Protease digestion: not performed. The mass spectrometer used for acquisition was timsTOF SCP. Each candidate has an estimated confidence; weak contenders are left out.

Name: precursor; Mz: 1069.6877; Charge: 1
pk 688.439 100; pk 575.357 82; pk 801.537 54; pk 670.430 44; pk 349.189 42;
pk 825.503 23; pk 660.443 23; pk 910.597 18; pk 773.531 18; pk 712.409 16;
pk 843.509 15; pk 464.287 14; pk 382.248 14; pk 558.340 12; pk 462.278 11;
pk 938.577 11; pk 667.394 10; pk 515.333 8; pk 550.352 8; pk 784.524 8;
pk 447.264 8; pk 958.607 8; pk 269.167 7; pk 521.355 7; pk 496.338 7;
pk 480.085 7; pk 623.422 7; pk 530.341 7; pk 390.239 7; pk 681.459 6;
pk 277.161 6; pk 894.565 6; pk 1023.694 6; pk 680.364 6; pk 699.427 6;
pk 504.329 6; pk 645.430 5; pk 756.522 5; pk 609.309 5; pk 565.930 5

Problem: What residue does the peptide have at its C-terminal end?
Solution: Leucine or isoleucine, written L/I.

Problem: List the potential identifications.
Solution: ILYGKIIHL [firm, 99%]

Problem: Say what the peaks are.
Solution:
mz,ion
269.167,y2
382.248,y3
623.422,y5
843.509,y7
390.239,b3
447.264,b4
575.357,b5
688.439,b6
801.537,b7
938.577,b8
558.340,b5-NH3
670.430,b6-H2O
784.524,b7-NH3
660.443,a6
773.531,a7
910.597,a8
349.189,internal YGK
462.278,internal LYGK

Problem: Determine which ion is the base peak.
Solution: m/z 688.439 corresponds to b6, i.e. the first 6 residues (ILYGKI), charge 1+.

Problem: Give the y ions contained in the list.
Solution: y2, y3, y5 and y7.